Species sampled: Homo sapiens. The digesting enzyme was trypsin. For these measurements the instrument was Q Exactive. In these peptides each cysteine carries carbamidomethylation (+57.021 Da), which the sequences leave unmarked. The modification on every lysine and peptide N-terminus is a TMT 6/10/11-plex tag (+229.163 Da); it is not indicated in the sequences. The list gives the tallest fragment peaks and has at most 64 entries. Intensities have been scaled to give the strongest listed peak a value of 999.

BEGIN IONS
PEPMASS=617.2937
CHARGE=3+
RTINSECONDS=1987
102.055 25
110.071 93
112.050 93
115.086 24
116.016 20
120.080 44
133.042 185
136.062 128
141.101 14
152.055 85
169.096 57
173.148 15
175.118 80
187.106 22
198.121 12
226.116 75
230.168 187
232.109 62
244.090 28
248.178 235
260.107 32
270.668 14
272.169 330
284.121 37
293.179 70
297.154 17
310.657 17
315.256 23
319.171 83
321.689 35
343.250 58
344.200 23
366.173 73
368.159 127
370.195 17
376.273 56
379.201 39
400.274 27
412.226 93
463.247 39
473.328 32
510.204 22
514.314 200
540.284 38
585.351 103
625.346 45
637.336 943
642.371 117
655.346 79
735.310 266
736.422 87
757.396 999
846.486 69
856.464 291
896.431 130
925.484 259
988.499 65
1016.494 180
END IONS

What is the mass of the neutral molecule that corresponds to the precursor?
Applying (m/z − 1.00728) × 3 yields 1848.859 Da.

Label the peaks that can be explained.
immonium C(cam) at 133.042, y1 at 175.118, internal PQ-CO at 198.121, internal PQ at 226.116, cleaved tag at 230.168, internal AGD at 244.090, y2 at 272.169, internal PQA at 297.154, a1 at 315.256, y6-H3PO4++ at 319.171, b1 at 343.250, y6++ at 368.159, b2 at 400.274, y4-H3PO4 at 412.226, y4 at 510.204, b3 at 514.314, y5-H3PO4 at 540.284, b4 at 585.351, b5-NH3 at 625.346, y6-H3PO4 at 637.336, b5 at 642.371, y6 at 735.310, b6 at 757.396, b7 at 856.464, y8-H3PO4 at 896.431, a8 at 988.499, b8 at 1016.494

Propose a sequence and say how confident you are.
LGNAGDVCVPQAS[+79.9663]PR (confidence 0.99)

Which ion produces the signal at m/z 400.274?
The annotation at m/z 400.274 is b2, which stands for the first 2 residues (LG), charge 1+.

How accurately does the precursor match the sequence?
With a calculated m/z of 617.2992, the error comes to -8.8 ppm.